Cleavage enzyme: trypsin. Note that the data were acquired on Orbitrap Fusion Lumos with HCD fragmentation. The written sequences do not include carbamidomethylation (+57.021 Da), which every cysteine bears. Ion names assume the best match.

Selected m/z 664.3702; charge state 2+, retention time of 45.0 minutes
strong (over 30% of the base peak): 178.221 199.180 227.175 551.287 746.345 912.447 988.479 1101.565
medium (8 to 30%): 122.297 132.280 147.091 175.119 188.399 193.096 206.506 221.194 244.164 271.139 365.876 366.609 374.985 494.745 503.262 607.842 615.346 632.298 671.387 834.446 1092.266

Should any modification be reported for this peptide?
Yes (a diglycine remnant of ubiquitin on K4).

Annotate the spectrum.
y1	175.119
y4	503.262
y5	632.298
y6	746.345
y7	988.479
y7++	494.745
y8	1101.565
y8++	551.287
b2	227.175
a2	199.180

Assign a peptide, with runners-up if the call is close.
LILK[GG]NENVDR, very high